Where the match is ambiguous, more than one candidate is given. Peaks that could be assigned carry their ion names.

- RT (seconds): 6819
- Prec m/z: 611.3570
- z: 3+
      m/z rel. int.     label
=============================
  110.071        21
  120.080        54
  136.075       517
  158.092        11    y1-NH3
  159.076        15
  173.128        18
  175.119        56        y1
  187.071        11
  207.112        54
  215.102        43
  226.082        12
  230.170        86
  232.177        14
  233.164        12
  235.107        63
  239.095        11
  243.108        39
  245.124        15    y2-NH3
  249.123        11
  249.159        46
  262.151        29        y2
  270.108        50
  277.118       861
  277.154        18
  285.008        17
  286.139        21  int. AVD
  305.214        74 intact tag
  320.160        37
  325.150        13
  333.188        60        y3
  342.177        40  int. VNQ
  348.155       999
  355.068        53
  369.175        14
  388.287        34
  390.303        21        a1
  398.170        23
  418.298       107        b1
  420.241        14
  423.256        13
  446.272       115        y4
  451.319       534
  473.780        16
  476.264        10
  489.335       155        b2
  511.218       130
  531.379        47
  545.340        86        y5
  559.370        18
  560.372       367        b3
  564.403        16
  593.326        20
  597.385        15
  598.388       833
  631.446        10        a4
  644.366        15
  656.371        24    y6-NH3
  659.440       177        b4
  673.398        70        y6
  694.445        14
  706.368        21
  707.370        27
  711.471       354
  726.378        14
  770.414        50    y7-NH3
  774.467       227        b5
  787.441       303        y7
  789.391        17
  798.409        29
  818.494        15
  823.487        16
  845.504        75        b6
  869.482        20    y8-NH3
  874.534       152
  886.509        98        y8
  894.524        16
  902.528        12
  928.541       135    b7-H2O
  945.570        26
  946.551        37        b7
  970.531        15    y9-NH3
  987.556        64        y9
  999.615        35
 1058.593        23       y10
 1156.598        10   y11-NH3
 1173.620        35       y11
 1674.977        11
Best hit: [TMTpro]-LAAVDATVNQVLASR
Assignment confidence: very high
Mods: a TMTpro tag on the N-terminus
Formula: C73[13C]7H139N21[15N]2O25
Mass error: +0.2 ppm
Residues whose order the peaks leave open: none

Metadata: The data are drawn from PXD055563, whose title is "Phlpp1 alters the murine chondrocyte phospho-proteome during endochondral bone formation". This sample is of Mus musculus origin. Recorded for this sample: material: chondrocytes; extract: total protein (unenriched); fraction: 01. Digestion: trypsin. The measurements were made on Orbitrap Fusion Lumos.